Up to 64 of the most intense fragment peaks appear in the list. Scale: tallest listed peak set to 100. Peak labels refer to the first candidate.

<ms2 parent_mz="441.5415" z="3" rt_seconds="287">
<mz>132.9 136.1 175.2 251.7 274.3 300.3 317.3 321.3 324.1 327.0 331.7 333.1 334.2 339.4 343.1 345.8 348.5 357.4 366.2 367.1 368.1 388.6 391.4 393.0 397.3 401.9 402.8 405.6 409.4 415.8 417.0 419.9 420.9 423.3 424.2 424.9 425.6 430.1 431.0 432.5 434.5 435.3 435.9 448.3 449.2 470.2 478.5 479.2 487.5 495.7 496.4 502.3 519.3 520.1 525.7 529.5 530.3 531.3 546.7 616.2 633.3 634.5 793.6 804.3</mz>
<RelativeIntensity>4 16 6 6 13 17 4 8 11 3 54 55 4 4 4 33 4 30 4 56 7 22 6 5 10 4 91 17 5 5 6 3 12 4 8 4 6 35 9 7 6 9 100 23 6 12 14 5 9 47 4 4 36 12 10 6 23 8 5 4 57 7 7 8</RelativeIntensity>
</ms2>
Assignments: [(175.2, "y1 +R"), (333.1, "y3 +TG"), (448.3, "y4 +D"), (519.3, "y5 +A"), (633.3, "y6 +N"), (317.3, "y6++"), (397.3, "y7++ +C(cam)"), (478.5, "y8++ +Y"), (367.1, "b1 +(tmt)-H"), (530.3, "b2 +Y"), (345.8, "b3++ +C(cam)"), (804.3, "b4 +N"), (402.8, "b4++"), (495.7, "b6++ +AD"), (388.6, "y7-NH3++ or y7-H2O++"), (435.9, "prec-H2O+++"), (136.1, "Y immonium"), (368.1, "b1 isotope"), (449.2, "y4 isotope"), (520.1, "y5 isotope"), (531.3, "b2 isotope")]
ID: (tmt)-HYC(cam)NADTGR [99%]
Modified residues: a TMT 6/10/11-plex tag on the N-terminus and carbamidomethylation on C3; Molecular formula: C51[13C]4H84N17[15N]O18S; Calculated monoisotopic mass: 1321.6036 Da; Intensity explained: 62%; Cleavages seen: 7 of 8; From protein: Kinetochore-associated protein 1 (Kntc1, Q8C3Y4); Protein's organism: Mus musculus

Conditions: Species listed for the study: Homo sapiens and Mus musculus. The sample: material: sorted blood reticulocytes; method: TMT multiplexed, SPS-MS3 with FAIMS; fraction: BPRP fraction 08. Proteolysis: trypsin. How were the ions fragmented? By CID. Fragment tolerance: 0.5 m/z.